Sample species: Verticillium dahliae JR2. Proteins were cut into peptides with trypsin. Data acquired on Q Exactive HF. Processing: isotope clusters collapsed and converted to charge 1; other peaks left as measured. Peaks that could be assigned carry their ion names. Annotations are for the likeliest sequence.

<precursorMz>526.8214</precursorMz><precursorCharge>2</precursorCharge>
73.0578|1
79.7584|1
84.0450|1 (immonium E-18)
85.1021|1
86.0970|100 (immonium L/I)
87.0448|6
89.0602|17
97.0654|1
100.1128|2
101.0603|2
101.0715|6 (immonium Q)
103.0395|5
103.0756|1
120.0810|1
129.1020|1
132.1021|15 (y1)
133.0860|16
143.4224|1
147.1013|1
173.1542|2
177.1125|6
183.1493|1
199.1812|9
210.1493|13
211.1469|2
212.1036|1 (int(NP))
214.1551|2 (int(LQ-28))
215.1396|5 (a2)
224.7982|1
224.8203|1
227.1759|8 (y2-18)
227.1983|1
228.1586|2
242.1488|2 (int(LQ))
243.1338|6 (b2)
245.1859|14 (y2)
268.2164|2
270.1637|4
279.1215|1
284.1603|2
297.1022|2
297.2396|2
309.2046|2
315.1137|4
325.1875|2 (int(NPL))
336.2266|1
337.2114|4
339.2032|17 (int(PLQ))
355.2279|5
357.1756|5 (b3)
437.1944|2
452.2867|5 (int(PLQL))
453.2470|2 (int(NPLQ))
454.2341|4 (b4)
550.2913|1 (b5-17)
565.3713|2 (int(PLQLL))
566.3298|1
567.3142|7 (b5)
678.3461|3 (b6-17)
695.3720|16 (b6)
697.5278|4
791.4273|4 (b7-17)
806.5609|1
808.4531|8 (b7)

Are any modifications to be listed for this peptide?
No modifications to list.

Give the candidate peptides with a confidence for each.
LENPLQLLL 0.99

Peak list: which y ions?
y1 and y2.

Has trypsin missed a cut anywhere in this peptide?
None present.

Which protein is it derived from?
Acetyltransferase component of pyruvate dehydrogenase complex (BJF96_g5500, A0A366Q4P0), residues 450 to 458.

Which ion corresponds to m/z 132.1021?
The ion at m/z 132.1021 is y1, corresponding to the last residue (L), charge 1+.